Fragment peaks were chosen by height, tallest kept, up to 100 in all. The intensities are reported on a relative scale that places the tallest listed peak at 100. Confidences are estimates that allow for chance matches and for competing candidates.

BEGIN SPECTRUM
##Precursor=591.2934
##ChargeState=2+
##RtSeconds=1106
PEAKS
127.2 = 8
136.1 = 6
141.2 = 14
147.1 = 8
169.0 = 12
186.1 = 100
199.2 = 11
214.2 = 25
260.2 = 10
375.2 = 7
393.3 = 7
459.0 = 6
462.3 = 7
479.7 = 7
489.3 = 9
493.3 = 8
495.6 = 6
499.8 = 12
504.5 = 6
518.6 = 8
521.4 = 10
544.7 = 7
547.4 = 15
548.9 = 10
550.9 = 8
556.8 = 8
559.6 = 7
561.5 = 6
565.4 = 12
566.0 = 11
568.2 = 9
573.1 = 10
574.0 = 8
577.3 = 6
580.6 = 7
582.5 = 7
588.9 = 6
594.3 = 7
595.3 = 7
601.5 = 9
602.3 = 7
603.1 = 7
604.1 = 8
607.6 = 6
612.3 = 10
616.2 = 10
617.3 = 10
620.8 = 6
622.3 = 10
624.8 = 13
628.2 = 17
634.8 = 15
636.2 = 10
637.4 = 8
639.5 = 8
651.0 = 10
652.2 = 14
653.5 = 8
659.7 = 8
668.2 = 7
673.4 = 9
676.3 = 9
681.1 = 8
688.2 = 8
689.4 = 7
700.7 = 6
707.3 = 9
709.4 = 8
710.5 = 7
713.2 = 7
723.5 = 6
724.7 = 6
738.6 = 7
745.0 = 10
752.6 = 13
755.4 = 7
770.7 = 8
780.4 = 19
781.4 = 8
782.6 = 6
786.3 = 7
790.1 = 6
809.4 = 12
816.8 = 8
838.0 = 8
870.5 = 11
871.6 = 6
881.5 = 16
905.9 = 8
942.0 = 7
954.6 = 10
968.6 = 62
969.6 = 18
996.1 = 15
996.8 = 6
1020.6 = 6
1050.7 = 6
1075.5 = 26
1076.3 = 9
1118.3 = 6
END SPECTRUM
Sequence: NVSTGAYNDIK (almost certain)
Intensity explained: 28%
Backbone bonds with an ion: 8 of 10
From protein: ATP-dependent zinc metalloprotease FtsH (ftsH, P57462)
Protein positions: 484-494
Residues the ladder does not order: N1-V2, A6-Y7
Fragment ions: {"a2": 186.1, "y9": 968.6, "b2": 214.2, "y7": 780.4, "y9 13C": 969.6, "y8": 881.5, "y2": 260.2, "b7-17": 676.3, "y4": 489.3, "y1": 147.1, "y7 13C": 781.4, "y3": 375.2, "y6": 723.5, "imm. Y": 136.1}

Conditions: Sample: Buchnera aphidicola str. APS (Acyrthosiphon pisum). Peptides were produced with trypsin as the protease. The data come from Orbitrap Fusion. Low-resolution MS/MS; allow 0.5 m/z on fragment masses.